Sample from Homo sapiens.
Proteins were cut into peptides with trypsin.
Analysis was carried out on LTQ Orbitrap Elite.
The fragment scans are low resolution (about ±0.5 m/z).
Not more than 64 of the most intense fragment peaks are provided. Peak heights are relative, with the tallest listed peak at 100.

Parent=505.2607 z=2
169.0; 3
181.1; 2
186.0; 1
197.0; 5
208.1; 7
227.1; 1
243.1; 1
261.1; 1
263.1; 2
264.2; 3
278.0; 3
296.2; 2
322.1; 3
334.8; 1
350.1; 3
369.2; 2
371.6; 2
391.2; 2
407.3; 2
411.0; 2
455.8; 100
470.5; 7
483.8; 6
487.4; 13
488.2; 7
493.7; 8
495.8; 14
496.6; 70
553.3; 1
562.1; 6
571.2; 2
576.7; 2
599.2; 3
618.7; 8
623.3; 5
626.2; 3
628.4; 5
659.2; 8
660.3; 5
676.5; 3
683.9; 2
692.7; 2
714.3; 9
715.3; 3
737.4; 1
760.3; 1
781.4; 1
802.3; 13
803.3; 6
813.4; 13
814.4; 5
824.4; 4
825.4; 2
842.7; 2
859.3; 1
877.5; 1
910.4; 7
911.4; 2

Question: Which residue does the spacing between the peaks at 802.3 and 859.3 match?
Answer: The spacing of 57.0 matches glycine (G), whose residue mass is 57.0.

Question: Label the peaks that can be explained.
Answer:
208.1 → y2+
599.2 → y5+
714.3 → y6+
813.4 → y7+
407.3 → y7++
910.4 → y8+
455.8 → y8++
197.0 → b2+
802.3 → b7+
859.3 → b8+
169.0 → a2+
496.6 → p-H2O++
715.3 → y6+ iso1
803.3 → b7+ iso1
814.4 → y7+ iso1
911.4 → y8+ iso1

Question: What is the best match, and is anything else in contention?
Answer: VPVDEFDGK(+4.03) (0.99)

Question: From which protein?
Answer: ATP-dependent RNA helicase DDX1 (DDX1, Q92499), residues 679 to 687.